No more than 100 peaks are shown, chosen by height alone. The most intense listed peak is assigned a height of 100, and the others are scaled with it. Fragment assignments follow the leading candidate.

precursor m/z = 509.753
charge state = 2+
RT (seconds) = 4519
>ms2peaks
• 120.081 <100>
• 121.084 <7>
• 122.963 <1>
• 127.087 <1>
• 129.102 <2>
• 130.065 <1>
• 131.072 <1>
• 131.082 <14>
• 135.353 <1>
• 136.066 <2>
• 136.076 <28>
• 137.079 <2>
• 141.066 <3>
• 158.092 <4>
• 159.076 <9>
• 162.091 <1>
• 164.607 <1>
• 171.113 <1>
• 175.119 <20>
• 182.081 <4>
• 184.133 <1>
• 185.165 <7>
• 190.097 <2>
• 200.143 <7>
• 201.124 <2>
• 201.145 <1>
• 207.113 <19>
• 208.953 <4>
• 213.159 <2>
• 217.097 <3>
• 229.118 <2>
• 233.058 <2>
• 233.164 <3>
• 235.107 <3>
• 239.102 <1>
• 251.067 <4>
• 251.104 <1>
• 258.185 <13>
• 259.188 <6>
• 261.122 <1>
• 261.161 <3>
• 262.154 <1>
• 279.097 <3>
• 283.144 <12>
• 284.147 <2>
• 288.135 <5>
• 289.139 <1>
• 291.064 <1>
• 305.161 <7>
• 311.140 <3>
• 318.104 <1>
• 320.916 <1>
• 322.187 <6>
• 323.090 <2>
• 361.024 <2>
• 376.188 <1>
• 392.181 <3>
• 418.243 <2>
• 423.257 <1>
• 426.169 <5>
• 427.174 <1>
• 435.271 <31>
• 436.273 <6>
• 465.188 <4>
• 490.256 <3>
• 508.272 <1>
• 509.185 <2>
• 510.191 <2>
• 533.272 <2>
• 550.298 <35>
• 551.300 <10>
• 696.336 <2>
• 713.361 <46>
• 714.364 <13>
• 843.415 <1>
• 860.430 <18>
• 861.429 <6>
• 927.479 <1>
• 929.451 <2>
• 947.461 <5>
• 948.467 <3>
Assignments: imm. F 120.081 | imm. F 13C 121.084 | a2 131.082 | imm. Y 136.076 | imm. Y 13C 137.079 | b2-H2O 141.066 | y1-NH3 158.092 | b2 159.076 | y1 175.119 | internal-DL-CO 201.124 | internal-SF-CO 207.113 | internal-SF-H2O 217.097 | internal-DL 229.118 | internal-LF-CO 233.164 | internal-SF 235.107 | internal-YD-CO 251.104 | internal-LF 261.161 | internal-YD 279.097 | internal-FY-CO 283.144 | internal-FY-CO 13C 284.147 | b3-H2O 288.135 | b3-H2O 13C 289.139 | y2-NH3 305.161 | internal-FY 311.140 | y2 322.187 | internal-DLF 376.188 | internal-YDL 392.181 | y3-NH3 418.243 | internal-FYD 426.169 | internal-FYD 13C 427.174 | y3 435.271 | y3 13C 436.273 | y4-NH3 533.272 | y4 550.298 | y4 13C 551.300 | y5-NH3 696.336 | y5 713.361 | y5 13C 714.364 | y6 860.430 | y6 13C 861.429 | y7-H2O 929.451 | y7 947.461 | y7 13C 948.467
What it could be:
1) ASFYDLFR	99%
Modifications: none
Formula: C49H67N11O13
Calculated mass: 1017.4920 Da
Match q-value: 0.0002
Source protein: 3-hydroxyacyl-CoA dehydrogenase (GCM10007049_11080, A0A918PRJ7)
Protein positions: 368-375

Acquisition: Digestion: trypsin.